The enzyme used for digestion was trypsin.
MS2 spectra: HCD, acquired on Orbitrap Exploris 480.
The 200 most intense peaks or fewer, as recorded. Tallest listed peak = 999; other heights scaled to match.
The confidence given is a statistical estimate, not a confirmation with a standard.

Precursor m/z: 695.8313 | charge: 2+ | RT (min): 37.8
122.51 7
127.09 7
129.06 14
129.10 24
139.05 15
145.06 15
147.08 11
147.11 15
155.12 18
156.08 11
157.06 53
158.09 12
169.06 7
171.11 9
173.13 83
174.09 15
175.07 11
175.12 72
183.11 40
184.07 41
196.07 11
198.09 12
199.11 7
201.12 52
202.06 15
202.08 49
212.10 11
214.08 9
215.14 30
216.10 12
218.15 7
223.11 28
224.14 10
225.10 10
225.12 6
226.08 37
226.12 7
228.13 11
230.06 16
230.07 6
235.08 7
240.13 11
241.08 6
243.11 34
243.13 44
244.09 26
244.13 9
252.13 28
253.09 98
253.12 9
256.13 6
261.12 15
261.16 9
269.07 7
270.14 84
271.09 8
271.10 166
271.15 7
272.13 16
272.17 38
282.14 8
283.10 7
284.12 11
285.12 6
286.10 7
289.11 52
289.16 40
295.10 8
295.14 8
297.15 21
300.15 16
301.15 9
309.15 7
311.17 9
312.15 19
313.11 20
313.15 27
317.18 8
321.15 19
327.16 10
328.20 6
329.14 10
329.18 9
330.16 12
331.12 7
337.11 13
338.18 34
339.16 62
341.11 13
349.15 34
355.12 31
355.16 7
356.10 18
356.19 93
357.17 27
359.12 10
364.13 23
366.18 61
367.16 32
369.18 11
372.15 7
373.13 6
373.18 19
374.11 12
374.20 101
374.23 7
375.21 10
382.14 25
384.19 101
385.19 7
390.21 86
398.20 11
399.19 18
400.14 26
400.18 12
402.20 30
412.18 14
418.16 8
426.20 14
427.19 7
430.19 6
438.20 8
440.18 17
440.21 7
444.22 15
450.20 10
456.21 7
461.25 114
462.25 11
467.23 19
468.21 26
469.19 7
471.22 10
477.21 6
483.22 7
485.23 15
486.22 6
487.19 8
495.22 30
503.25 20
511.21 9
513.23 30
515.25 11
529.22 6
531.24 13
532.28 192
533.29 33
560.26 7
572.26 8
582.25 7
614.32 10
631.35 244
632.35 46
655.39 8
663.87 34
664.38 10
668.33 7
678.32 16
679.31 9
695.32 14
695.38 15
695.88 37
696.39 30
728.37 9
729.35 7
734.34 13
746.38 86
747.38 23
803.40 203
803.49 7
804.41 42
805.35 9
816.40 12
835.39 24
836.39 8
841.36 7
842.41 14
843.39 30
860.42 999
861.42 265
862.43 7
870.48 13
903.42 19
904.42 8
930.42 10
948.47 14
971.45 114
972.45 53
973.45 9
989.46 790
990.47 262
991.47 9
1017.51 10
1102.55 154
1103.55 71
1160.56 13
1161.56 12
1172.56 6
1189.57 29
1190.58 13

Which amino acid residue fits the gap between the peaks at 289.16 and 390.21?
Observed 101.05, residue mass 101.05, matched to threonine (T).

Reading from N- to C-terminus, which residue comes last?
It is arginine (R).

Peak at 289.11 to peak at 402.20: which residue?
Subtraction gives 113.09, which matches the residue mass of leucine or isoleucine (L/I) (113.08).

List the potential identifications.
{"GGSSLEGGDVAATNR": "very high, 99%"}

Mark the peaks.
860.42 -> y9 | 989.46 -> y10 | 861.42 -> y9+i | 990.47 -> y10+i | 631.35 -> y6 | 803.40 -> y8 | 532.28 -> y5 | 271.10 -> b4-H2O | 1102.55 -> y11 | 971.45 -> y10-H2O | 461.25 -> y4 | 384.19 -> b5-H2O | 374.20 -> a5 | 390.21 -> y3 | 746.38 -> y7 | 173.13 -> internal SL-CO | 175.12 -> y1 | 1103.55 -> y11+i | 157.06 -> internal SS-H2O | 972.45 -> y10-H2O+i | 201.12 -> internal SL | 289.11 -> b4 | 202.08 -> b3 | 632.35 -> y6+i | 243.13 -> internal LE | 184.07 -> b3-H2O | 289.16 -> y2 | 183.11 -> internal SL-H2O | 226.08 -> internal EGG-H2O | 533.29 -> y5+i | 513.23 -> b6-H2O | 215.14 -> internal LE-CO | 402.20 -> b5 | 843.39 -> y9-NH3 | 1189.57 -> y12 | 244.09 -> internal EGG | 747.38 -> y7+i | 503.25 -> a6 | 312.15 -> internal SLE-H2O | 373.18 -> y3-NH3 | 272.13 -> y2-NH3 | 300.15 -> internal LEG | 261.12 -> a4 | 174.09 -> a3 | 145.06 -> internal GS | 444.22 -> y4-NH3 | 842.41 -> y9-H2O | 531.24 -> b6 | 1190.58 -> y12+i | 158.09 -> y1-NH3 | 216.10 -> internal TN | 198.09 -> internal TN-H2O | 330.16 -> internal SLE | 462.25 -> y4+i | 515.25 -> y5-NH3 | 175.07 -> internal SS | 147.08 -> internal SS-CO | 359.12 -> internal EGGD | 930.42 -> b11 | 375.21 -> a5+i | 329.14 -> internal GGDV | 614.32 -> y6-NH3 | 171.11 -> internal VA | 973.45 -> y10-H2O+2i | 728.37 -> y7-H2O | 244.13 -> internal AAT | 991.47 -> y10+2i | 282.14 -> internal LEG-H2O | 862.43 -> y9+2i | 385.19 -> b5-H2O+i | 841.36 -> b10-H2O | 729.35 -> y7-NH3 | 226.12 -> internal AAT-H2O | 1172.56 -> y12-NH3 | 225.12 -> internal LE-H2O

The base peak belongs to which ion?
Identity of m/z 860.42: y9 - the last 9 residues (GGDVAATNR), charge 1+.

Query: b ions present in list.
b3, b4, b5, b6 and b11.